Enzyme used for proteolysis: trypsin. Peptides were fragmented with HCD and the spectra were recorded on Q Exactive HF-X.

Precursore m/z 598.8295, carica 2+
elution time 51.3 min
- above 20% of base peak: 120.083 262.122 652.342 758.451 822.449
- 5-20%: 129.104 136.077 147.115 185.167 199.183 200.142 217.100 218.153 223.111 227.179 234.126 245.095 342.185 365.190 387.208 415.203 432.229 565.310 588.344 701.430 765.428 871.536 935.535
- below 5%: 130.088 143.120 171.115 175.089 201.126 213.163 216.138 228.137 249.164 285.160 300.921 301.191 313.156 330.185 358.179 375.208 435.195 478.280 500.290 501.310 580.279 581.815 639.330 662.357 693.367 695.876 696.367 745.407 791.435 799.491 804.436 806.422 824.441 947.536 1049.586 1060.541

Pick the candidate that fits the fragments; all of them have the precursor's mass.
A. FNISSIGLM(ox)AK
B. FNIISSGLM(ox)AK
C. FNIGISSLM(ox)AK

The answer is FNIGISSLM(ox)AK, option C. The number of matched b and y ions is 9 for A, 9 for B and 12 for C.

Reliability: very high, 99%
Annotation:
120.083,immonium F
129.104,y1-H2O
130.088,y1-NH3
143.120,internal IG-CO
147.115,y1
171.115,internal IG
200.142,y2-H2O
201.126,y2-NH3
218.153,y2
228.137,internal NI
234.126,a2
245.095,b2-NH3
262.122,b2
285.160,internal NIG
301.191,y3-CH4SO
358.179,b3-NH3
365.190,y3
375.208,b3
415.203,b4-NH3
432.229,b4
435.195,internal SSLM(ox)
478.280,y4
501.310,y5-CH4SO
565.310,y5
588.344,y6-CH4SO
652.342,y6
701.430,y7-CH4SO
758.451,y8-CH4SO
765.428,y7
804.436,y8-H2O
822.449,y8
871.536,y9-CH4SO
935.535,y9
1049.586,y10